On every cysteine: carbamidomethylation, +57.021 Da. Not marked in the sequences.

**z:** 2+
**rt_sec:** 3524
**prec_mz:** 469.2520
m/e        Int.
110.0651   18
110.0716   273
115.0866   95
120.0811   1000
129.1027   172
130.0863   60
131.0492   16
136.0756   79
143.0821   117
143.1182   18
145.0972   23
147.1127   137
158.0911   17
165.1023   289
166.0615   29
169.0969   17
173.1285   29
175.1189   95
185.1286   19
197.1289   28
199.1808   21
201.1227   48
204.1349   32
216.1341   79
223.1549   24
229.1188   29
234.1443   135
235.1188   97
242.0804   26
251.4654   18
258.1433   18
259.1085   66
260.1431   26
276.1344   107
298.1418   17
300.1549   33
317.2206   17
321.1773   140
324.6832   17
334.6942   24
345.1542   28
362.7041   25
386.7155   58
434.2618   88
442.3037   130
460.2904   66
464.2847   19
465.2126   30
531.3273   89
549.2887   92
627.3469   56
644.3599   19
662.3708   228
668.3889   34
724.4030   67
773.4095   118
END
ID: FQLDLSSK
Confidence in the match: secure
Could also be: nothing close
Elemental formula: C42H68N10O14
Protein: 4-diphosphocytidyl-2-C-methyl-D-erythritol kinase, chloroplastic/chromoplastic (ISPE, P93841)
Location: 273-280
Organism: Solanum lycopersicum
Observed mass: 936.489 Da
Fragment annotation: 120.0811 -> imm F, 129.1027 -> y(1)-H2O, 130.0863 -> y(1)-NH3, 147.1127 -> y(1), 173.1285 -> internal LS-CO, 201.1227 -> internal LS, 216.1341 -> y(2)-H2O, 229.1188 -> internal LD, 234.1443 -> y(2), 259.1085 -> b(2)-NH3, 276.1344 -> b(2), 321.1773 -> y(3), 386.7155 -> y(7)-H2O(2+), 434.2618 -> y(4), 549.2887 -> y(5), 644.3599 -> y(6)-H2O, 662.3708 -> y(6), 773.4095 -> y(7)-NH3

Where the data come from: The sample was taken from Solanum lycopersicum. The protein sample was treated with trypsin for digestion. These spectra were measured on Q Exactive.